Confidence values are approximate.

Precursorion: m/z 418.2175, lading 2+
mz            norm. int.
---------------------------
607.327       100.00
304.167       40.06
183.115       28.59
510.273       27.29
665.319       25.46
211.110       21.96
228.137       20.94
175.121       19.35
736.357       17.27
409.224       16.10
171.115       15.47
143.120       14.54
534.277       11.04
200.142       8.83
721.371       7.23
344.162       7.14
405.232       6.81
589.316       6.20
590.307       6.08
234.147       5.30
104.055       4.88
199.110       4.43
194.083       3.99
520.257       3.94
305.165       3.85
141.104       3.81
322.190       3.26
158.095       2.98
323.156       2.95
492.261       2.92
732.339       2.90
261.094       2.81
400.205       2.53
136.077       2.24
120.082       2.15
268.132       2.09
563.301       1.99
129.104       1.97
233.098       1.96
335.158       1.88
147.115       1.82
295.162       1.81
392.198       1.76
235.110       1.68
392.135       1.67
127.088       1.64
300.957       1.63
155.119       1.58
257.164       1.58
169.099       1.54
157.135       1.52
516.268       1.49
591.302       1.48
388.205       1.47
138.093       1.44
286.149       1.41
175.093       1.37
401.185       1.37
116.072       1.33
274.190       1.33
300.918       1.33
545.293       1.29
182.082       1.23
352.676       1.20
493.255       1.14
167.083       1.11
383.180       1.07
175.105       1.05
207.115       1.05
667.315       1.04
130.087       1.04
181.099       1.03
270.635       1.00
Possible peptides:
  VAMEMVR | very strong, 99%
PTMs: none
Elemental formula: C34H62N10O10S2
Monoisotopic mass: 834.4092 Da
Precursor error: +13.5 ppm
Intensity explained: 25%
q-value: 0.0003
Measured neutral mass: 834.420 Da
Interpreted peaks: {"imm. M": 104.055, "a_2": 143.120, "y_1-NH3": 158.095, "b_2": 171.115, "y_1": 175.121, "y_2-NH3": 257.164, "y_2": 274.190, "y_3-NH3": 388.205, "internal MEM": 392.135, "y_3": 405.232, "y_4-H2O": 516.268, "y_4": 534.277, "y_5": 665.319, "y_6": 736.357}
Likely also present: LNPTSFR (2+), giving b_2 228.137, y_2 322.190, y_3 409.224, y_4 510.273, y_5 607.327, y_6 721.371

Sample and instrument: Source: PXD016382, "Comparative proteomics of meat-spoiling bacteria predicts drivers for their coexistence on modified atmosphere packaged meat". Experimental condition: material: bacterial cells; medium: meat simulation medium; time: exponential growth phase. Proteins were cut into peptides with trypsin. Tandem mass spectra were obtained on Q Exactive HF-X by means of HCD fragmentation.